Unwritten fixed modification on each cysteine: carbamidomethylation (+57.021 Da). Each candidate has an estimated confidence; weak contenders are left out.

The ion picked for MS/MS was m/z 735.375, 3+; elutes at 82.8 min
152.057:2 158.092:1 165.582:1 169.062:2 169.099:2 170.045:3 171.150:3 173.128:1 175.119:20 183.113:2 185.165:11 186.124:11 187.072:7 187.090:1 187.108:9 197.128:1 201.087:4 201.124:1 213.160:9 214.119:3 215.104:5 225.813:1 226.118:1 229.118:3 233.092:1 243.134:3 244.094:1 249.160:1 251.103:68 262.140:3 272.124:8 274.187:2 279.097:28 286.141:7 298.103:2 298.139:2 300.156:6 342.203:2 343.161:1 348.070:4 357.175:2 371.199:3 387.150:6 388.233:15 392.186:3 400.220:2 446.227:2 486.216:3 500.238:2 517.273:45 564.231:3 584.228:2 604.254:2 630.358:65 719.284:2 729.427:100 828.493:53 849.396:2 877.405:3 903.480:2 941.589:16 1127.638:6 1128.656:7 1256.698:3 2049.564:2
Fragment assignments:
m/z 729.427: y6
m/z 251.103: a2
m/z 630.358: y5
m/z 828.493: y7
m/z 517.273: y4
m/z 279.097: b2
m/z 175.119: y1
m/z 941.589: y8
m/z 388.233: y3
m/z 186.124: int NV-CO
m/z 185.165: int LV-CO
m/z 187.108: int VD-CO
m/z 213.160: int LV
m/z 272.124: int DGV
m/z 187.072: int EG
m/z 286.141: int LDG
m/z 300.156: int VAE
m/z 1127.638: y10
m/z 387.150: int DGVD
m/z 215.104: int VD
m/z 201.087: int AE
m/z 371.199: y3-NH3
m/z 1256.698: y11
m/z 392.186: b3
m/z 564.231: b5
m/z 229.118: int LD
m/z 877.405: b8
m/z 243.134: int EL
m/z 214.119: int NV
m/z 274.187: y2
m/z 169.062: int EG-H2O
m/z 342.203: int ELV
m/z 849.396: a8
m/z 357.175: int LEN
m/z 500.238: y4-NH3
m/z 343.161: int ENV
m/z 201.124: int LD-CO
m/z 244.094: int EN
m/z 158.092: y1-NH3
Sequence: DYLDGVDVAEGELVVLENVR
P(correct): 99%
Could also be: -
Modifications: none
Molecular formula: C96H154N24O35
Calculated monoisotopic mass: 2203.1008 Da
Explained intensity: 91%
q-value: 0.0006
Neutral mass: 2203.103 Da

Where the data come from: Recorded for this sample: organism: Bacillus sp. Digestion of the proteins employed trypsin.